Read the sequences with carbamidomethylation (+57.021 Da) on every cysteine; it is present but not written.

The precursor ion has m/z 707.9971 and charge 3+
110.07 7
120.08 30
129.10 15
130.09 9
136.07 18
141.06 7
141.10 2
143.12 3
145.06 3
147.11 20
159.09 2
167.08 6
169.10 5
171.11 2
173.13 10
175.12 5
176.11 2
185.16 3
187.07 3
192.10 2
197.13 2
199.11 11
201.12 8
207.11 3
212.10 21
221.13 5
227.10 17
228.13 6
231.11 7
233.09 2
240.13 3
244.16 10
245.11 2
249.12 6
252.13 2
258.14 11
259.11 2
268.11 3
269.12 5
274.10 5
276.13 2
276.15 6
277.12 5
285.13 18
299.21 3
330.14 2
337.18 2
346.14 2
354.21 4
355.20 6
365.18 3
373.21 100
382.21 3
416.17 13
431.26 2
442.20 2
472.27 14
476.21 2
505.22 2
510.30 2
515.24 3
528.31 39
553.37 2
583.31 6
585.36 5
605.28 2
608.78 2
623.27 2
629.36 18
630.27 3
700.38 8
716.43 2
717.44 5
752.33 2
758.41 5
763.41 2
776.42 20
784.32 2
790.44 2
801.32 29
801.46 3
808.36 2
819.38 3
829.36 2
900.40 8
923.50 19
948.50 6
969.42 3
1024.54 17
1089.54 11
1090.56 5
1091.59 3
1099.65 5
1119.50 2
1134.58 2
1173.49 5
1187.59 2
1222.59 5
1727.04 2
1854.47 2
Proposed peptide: FHMVDGNVSGEFTDLVPEK selected as M+1
Chance of being right: 0.90
Explained intensity: 40%; Cleavages seen: 12 of 18; Observed mass: 2120.969 Da (M+1 peak)
What each peak is:
147.11	y1+
276.15	y2+
373.21	y3+
472.27	y4+
585.36	y5+
700.38	y6+
948.50	y8+
285.13	b2+
416.17	b3+
515.24	b4+
630.27	b5+
900.40	b8+
1173.49	b11+
129.10	y1-H2O+
130.09	y1-NH3+
258.14	y2-H2O+
355.20	y3-H2O+
249.12	b4-H2O++
969.42	b9-H2O+
274.10	internal-SGE
110.07	H immonium
120.08	F immonium

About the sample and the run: The sample was prepared from Homo sapiens. Protease used: trypsin. The method of fragmentation was HCD.